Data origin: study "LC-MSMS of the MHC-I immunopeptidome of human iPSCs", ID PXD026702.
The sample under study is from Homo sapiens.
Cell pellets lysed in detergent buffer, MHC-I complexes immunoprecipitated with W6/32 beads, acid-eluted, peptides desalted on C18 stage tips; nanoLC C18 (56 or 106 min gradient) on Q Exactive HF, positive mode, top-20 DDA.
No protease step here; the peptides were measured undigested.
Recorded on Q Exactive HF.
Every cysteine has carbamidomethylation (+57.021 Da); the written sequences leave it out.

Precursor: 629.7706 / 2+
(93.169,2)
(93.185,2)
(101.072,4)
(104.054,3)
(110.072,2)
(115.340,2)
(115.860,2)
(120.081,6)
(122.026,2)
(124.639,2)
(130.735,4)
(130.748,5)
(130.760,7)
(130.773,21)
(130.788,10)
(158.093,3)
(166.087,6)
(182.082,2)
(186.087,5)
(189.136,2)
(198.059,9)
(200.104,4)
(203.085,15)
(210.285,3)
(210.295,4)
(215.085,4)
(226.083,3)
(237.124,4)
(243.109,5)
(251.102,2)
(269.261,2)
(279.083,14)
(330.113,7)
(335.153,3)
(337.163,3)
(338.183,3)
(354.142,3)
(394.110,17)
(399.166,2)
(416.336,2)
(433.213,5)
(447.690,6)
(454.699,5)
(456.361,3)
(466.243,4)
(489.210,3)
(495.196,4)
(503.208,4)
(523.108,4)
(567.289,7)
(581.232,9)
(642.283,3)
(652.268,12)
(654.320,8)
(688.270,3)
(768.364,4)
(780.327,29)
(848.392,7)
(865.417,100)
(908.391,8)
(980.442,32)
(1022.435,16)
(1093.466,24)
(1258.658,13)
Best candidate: AQHDEAQQNAF (confidence 90%)
Mods: none | Formula: C52H75N17O20 | Calculated mass: 1257.5374 Da | Share of listed intensity explained: 27% | Neutral mass: 1257.527 Da | Stretches of unproven order: A1-Q2, D4-E5
Annotated peaks:
- 101.072: Imm-Q
- 110.072: Imm-H
- 120.081: Imm-F
- 166.087: y1
- 200.104: b2
- 237.124: y2
- 337.163: b3
- 454.699: b8++
- 503.208: b9-NH3++
- 581.232: b5
- 652.268: b6
- 780.327: b7
- 908.391: b8
- 1022.435: b9
- 1093.466: b10
Apparently also in the isolation window: M[+15.9949]MDPNSTQRY/2 at m/z 629.76, with y1 182.082, b2 279.083, y2 338.183, b3 394.110, y3 466.243, y4 567.289, y5 654.320, y6 768.364, y7 865.417, y8 980.442